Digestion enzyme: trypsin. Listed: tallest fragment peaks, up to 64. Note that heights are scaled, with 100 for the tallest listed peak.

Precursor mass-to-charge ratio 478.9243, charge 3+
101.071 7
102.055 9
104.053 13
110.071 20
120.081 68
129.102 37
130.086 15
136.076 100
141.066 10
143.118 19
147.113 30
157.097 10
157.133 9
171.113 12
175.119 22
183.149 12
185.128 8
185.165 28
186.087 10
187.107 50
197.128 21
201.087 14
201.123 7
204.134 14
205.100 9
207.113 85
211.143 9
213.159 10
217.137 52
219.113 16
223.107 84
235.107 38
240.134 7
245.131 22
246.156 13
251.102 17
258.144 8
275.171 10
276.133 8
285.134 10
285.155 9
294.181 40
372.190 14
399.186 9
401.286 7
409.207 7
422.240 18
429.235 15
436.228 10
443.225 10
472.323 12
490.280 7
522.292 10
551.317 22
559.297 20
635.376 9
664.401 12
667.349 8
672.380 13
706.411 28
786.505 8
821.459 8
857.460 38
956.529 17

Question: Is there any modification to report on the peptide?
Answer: No.

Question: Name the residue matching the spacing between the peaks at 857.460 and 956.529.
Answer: The gap amounts to 99.069; the matching residue is valine (V) at residue mass 99.068.

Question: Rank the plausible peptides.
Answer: AYMLVGQIHFAGK (99%)

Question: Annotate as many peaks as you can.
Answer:
mz,ion
101.071,Imm-Q
104.053,Imm-M
110.071,Imm-H
120.081,Imm-F
129.102,y1-H2O
130.086,y1-NH3
136.076,Imm-Y
147.113,y1
157.097,internal VG
185.165,internal LV-CO
186.087,internal GQ
187.107,y2-NH3
204.134,y2
207.113,a2
213.159,internal LV
217.137,internal ML-CO
219.113,internal FA
235.107,b2
245.131,internal ML
258.144,y3-NH3
275.171,y3
276.133,internal FAG
285.134,internal HF
285.155,internal VGQ
422.240,y4
429.235,y8++
436.228,internal GQIH
559.297,y5
672.380,y6
857.460,y8
956.529,y9

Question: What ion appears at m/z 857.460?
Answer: At m/z 857.460: y8, corresponding to the last 8 residues (GQIHFAGK), charge 1+.

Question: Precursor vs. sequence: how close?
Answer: m/z (calc) = 478.9236; error = +1.5 ppm.